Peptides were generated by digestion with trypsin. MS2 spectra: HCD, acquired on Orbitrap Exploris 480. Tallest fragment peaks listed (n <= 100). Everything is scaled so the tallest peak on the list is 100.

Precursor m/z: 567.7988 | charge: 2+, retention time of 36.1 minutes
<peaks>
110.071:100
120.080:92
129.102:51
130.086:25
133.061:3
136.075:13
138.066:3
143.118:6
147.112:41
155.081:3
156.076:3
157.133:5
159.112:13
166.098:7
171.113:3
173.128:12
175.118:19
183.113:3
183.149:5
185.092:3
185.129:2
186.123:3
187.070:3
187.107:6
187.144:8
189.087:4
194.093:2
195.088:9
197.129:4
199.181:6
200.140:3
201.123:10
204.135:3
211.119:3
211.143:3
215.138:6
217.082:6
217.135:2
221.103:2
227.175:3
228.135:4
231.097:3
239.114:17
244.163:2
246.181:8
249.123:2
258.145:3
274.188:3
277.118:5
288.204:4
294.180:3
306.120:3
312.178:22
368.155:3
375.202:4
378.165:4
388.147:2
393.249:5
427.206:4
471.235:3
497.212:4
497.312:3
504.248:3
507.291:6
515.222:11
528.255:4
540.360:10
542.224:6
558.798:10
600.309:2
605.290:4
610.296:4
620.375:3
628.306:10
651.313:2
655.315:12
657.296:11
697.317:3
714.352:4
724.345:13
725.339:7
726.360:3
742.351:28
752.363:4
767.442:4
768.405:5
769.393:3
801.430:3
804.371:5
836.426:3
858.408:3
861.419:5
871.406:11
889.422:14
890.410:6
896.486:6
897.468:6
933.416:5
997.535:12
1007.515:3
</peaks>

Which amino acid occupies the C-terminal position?
That is lysine (K).

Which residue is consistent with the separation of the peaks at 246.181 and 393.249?
Subtraction gives 147.068, which matches the residue mass of phenylalanine (F) (147.068).

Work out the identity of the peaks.
y(1) 147.11
y(2) 246.18
y(3) 393.25
y(4) 507.29
y(5) 620.38
y(6) 767.44
y(7) 896.49
y(8) 997.54
b(2) 239.11
b(3) 368.16
b(4) 515.22
b(5) 628.31
b(6) 742.35
b(7) 889.42
y(1)-H2O 129.10
y(1)-NH3 130.09
b(2)-H2O 221.10
b(4)-H2O 497.21
b(5)-H2O 610.30
b(6)-H2O 724.35
b(7)-H2O 871.41
a(2) 211.12
a(5) 600.31
a(6) 714.35
a(7) 861.42
parent-H2O++ 558.80
int. LN-CO 200.14
int. LN 228.14
int. TE 231.10
int. EF-CO 249.12
int. EF 277.12
int. FLN 375.20
int. TEF 378.17
imm. H 110.07
imm. F 120.08

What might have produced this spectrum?
HTEFLNFVK, high

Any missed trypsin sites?
No site was missed.

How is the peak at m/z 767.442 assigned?
The ion y(6) accounts for m/z 767.442: the last 6 residues (FLNFVK), charge 1+.

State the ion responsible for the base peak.
Peak at m/z 110.071, assigned imm. H: the immonium ion of histidine.

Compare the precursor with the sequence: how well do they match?
The expected m/z is 567.8007, making the error -3.4 ppm.